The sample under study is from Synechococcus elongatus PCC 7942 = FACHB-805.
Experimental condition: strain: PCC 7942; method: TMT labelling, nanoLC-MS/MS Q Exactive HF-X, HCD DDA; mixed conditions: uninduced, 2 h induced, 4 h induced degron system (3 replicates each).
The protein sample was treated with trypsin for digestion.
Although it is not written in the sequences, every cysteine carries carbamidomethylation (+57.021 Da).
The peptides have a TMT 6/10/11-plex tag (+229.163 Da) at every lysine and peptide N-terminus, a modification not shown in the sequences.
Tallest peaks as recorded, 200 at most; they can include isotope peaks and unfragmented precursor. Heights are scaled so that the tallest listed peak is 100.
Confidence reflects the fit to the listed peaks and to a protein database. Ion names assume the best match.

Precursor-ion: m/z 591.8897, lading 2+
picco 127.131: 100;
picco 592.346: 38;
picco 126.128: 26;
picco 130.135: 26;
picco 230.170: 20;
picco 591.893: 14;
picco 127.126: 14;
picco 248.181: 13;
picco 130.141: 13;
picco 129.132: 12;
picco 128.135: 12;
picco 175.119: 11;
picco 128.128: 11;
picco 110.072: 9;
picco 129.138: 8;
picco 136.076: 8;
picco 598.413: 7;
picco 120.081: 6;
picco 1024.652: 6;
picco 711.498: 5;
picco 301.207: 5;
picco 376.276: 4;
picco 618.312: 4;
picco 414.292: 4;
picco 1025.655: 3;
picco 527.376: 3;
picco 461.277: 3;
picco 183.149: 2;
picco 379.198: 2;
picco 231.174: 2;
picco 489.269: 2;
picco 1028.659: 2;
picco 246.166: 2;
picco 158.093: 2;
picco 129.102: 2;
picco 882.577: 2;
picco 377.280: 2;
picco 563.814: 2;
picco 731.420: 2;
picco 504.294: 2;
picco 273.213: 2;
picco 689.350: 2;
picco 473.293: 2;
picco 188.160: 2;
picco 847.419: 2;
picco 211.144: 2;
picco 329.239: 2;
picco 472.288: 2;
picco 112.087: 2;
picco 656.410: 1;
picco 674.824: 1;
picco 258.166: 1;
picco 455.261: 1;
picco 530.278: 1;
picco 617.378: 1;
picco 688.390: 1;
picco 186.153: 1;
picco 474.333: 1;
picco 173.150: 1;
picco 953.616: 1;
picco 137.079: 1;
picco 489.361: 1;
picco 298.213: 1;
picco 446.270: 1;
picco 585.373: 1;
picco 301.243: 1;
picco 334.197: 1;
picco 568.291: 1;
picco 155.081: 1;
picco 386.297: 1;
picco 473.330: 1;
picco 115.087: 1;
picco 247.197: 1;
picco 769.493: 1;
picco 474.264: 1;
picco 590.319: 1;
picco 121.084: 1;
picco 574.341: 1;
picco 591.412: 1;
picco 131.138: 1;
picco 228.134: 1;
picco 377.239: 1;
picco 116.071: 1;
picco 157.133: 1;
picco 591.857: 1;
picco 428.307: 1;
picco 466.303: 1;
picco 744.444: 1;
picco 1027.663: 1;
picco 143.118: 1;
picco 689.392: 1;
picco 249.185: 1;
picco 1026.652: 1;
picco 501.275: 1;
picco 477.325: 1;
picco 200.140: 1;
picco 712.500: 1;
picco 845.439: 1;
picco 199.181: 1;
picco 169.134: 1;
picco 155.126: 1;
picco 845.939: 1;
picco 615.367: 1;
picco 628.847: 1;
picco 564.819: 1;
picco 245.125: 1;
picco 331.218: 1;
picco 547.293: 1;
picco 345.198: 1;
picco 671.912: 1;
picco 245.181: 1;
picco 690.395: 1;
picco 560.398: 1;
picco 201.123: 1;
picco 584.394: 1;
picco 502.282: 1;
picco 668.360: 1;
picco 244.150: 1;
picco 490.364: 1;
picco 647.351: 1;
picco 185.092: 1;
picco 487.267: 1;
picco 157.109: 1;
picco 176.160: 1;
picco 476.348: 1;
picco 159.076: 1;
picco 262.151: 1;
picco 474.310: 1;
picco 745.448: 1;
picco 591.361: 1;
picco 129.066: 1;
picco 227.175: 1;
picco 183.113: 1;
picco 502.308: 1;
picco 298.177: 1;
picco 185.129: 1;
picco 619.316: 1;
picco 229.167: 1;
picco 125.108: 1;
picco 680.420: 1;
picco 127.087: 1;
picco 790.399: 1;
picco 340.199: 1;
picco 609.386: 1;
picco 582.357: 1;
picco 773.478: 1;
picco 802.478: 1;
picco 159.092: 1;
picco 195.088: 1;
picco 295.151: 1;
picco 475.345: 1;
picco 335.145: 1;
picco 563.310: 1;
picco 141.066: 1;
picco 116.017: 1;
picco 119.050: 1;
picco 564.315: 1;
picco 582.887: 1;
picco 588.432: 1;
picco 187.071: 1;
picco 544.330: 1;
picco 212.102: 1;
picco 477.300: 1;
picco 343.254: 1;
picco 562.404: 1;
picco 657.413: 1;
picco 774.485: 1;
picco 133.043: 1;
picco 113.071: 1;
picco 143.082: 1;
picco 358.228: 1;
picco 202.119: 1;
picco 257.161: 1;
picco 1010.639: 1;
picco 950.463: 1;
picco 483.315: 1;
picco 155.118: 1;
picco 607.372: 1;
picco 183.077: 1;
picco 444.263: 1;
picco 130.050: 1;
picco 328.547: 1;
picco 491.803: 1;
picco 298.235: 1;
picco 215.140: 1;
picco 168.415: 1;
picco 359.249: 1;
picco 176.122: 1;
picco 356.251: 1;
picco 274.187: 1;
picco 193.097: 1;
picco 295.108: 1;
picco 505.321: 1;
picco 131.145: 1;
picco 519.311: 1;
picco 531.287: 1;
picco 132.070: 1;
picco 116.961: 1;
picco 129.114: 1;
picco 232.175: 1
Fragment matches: 175.119 -> y1 +R | 262.151 -> y2 +S | 472.288 -> y4 +PI | 585.373 -> y5 +L | 656.410 -> y6 +A | 769.493 -> y7 +I | 882.577 -> y8 +L | 301.207 -> b1 +A | 414.292 -> b2 +L | 527.376 -> b3 +I | 598.413 -> b4 +A | 711.498 -> b5 +L | 157.109 -> y1-H2O | 158.093 -> y1-NH3 | 245.125 -> y2-NH3 | 455.261 -> y4-NH3 | 228.134 -> y4-NH3(2+) | 273.213 -> a1 | 386.297 -> a2 | 582.887 -> parent-H2O(2+) | 591.893 -> parent(2+) | 298.177 -> PIS internal | 298.213 -> LIA internal | 112.087 -> immonium R-NH3 | 129.114 -> immonium R | 230.170 -> cleaved tag | 126.128 -> tag reporter | 127.126 -> tag reporter | 127.131 -> tag reporter | 128.128 -> tag reporter | 128.135 -> tag reporter | 129.132 -> tag reporter | 129.138 -> tag reporter | 130.135 -> tag reporter | 130.141 -> tag reporter | 131.138 -> tag reporter | 131.145 -> tag reporter | 176.122 -> y1 isotope | 231.174 -> cleaved tag isotope | 232.175 -> cleaved tag 2nd isotope | 657.413 -> y6 isotope | 712.500 -> b5 isotope
Proposed peptide: ALIALPISR
Confidence: firm, 99%
Elemental formula: C52[13C]4H100N13[15N]O13
Precursor mass error: -4.3 ppm
Neutral mass: 1181.765 Da
Order taken from the database: P6-I7